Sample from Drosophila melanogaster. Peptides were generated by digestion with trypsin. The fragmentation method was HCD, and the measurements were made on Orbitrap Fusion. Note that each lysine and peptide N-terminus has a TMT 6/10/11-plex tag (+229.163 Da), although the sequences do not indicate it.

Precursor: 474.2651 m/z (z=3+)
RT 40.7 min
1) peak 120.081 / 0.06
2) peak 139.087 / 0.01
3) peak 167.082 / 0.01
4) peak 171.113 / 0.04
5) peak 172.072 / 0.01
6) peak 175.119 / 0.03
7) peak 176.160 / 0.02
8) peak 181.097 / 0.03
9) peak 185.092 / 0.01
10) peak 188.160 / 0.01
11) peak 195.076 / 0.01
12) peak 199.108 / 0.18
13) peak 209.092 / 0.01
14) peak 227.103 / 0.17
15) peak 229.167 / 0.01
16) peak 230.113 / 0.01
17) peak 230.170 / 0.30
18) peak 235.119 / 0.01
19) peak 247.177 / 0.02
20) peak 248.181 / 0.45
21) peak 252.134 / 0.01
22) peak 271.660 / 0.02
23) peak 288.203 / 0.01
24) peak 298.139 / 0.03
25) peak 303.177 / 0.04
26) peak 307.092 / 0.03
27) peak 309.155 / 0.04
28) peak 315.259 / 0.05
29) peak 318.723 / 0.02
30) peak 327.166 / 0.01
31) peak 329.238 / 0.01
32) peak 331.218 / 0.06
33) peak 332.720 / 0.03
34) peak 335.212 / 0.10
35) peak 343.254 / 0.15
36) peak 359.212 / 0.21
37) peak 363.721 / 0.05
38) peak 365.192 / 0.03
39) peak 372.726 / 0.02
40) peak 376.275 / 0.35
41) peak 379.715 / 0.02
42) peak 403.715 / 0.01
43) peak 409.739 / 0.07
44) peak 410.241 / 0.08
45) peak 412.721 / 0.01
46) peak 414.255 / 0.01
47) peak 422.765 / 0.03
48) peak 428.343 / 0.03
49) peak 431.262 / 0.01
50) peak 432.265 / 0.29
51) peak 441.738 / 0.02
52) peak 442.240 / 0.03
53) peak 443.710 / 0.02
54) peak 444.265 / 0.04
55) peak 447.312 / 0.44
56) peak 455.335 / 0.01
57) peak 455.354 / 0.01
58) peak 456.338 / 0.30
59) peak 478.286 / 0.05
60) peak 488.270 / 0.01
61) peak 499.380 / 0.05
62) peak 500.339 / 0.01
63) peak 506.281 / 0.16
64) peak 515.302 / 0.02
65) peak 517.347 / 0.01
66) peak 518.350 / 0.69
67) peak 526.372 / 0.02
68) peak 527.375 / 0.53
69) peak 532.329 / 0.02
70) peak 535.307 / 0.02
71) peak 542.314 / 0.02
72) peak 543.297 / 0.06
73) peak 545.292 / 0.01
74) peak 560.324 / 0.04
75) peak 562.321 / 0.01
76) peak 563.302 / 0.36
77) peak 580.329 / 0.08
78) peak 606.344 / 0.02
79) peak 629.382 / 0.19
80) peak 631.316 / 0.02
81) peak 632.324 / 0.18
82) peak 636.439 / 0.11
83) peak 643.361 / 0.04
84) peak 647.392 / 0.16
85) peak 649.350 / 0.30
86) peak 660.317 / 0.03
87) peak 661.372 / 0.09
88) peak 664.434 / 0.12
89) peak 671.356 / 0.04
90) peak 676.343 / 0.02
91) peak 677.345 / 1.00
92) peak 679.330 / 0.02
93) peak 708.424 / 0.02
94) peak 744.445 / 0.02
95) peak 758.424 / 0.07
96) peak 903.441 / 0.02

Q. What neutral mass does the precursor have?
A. Evaluating 3 × (m/z − 1.00728) gives 1419.773 Da.

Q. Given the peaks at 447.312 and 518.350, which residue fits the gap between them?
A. Difference 71.038, in line with alanine (A) (residue mass 71.037).

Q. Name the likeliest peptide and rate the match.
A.
* EFGNPEAAK - 99%

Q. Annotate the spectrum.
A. b4 677.345, y3 518.350, y2 447.312, b3 563.302, y1 376.275, tag ion 230.170, a4 649.350, b1 359.212, y4-H2O 629.382, int PE-CO 199.108, int PE 227.103, y4 647.392, b2 506.281, a1 331.218, Imm-F 120.081, a2 478.286, y5-H2O++ 363.721, b4-NH3 660.317, int PEA 298.139, a3 535.307, y5++ 372.726, y5 744.445, b6 903.441, b2-H2O 488.270, int GN 172.072, b3-H2O 545.292, int PE-H2O 209.092, y3-H2O 500.339

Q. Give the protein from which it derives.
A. GH10306p (Dmel\CG5577, Q8SXC0), residues 156 to 164.

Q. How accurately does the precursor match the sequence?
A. With a calculated m/z of 474.2661, the error comes to -2.0 ppm.